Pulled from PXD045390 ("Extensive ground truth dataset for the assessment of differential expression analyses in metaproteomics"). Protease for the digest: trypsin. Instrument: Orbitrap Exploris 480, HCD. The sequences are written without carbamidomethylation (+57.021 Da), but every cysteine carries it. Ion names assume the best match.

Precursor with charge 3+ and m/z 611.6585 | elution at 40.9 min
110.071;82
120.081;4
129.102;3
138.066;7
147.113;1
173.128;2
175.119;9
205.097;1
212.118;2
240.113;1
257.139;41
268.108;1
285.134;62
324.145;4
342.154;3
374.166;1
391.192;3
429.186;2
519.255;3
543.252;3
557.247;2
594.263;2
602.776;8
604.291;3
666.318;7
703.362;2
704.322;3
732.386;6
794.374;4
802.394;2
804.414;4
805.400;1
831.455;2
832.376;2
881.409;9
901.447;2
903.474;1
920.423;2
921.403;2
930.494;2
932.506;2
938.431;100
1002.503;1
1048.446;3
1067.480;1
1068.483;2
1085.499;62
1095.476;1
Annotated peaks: 804.414 is y8+, 604.291 is y6+, 129.102 is b2++, 930.494 is b9+, 703.362 is y7+, 147.113 is y1+, 903.474 is y9+
Call: KKAETEATAVTVGAEAEK (0.90)
Modified residues: none
Precursor mass error: +0.5 ppm
Intensity explained: 3%
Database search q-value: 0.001
Residues the ladder does not order: A3-A9, G13-E17
Probably mixed in: HFGSQFQSER (2+), giving 175.119 is y1+, 285.134 is b2+, 342.154 is b3+, 391.192 is y3+, 429.186 is b4+, 519.255 is y4+, 557.247 is b5+, 666.318 is y5+, 794.374 is y6+, 832.376 is b7+, 881.409 is y7+, 938.431 is y8+, 1048.446 is b9+, 1085.499 is y9+